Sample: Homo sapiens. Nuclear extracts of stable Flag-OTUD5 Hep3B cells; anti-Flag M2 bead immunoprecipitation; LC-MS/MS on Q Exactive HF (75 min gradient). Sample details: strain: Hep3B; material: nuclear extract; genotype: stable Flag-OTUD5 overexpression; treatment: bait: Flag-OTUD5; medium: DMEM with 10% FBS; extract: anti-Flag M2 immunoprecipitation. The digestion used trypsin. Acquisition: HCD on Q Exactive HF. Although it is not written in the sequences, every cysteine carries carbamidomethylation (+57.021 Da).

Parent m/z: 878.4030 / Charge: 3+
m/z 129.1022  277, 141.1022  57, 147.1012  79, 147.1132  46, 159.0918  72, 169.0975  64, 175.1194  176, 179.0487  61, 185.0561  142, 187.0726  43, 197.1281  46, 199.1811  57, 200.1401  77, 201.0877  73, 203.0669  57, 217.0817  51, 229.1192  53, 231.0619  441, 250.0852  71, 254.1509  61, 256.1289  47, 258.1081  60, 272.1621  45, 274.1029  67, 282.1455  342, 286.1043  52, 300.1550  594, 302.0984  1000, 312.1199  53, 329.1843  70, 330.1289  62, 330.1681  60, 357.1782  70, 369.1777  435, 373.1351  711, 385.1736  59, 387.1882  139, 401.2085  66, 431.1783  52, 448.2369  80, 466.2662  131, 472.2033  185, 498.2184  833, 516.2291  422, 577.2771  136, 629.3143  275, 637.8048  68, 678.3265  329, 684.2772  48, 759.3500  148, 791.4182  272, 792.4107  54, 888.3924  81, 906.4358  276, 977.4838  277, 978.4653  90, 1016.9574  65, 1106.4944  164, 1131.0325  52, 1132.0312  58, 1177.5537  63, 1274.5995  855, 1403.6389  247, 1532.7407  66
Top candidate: DDAAVETAEEAKEPAEADITELCR
Match confidence: 99%
Chemical formula: C107H173N29O46S
Calculated monoisotopic mass: 2632.1810 Da
Precursor mass error: +2.3 ppm
Intensity explained: 67%
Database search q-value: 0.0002
From protein: Biogenesis of lysosome-related organelles complex 1 subunit 2 (BLOC1S2, Q6QNY1)
Species: Homo sapiens
Observed mass: 2632.187 Da
Peak identities: y1 175.1194 | y3 448.2369 | y4 577.2771 | y5 678.3265 | y6 791.4182 | y7 906.4358 | y8 977.4838 | y10 1177.5537 | y11 1274.5995 | y11²⁺ 637.8048 | y12 1403.6389 | y20²⁺ 1131.0325 | b2 231.0619 | b3 302.0984 | b4 373.1351 | b5 472.2033 | b7-H2O 684.2772 | a2 203.0669 | a3 274.1029 | int(PA-CO) 141.1022 | int(PA) 169.0975 | int(DA) 187.0726 | int(AK) 200.1401 | int(AE) 201.0877 | int(VE) 229.1192 | int(DAA) 258.1081 | int(AVE-H2O) 282.1455 | int(AVE) 300.1550 | int(AEE-H2O) 312.1199 | int(EAK) 329.1843 | int(AEE) 330.1289 | int(VET) 330.1681 | int(DAAV) 357.1782 | int(PAEA) 369.1777 | int(ETAE) 431.1783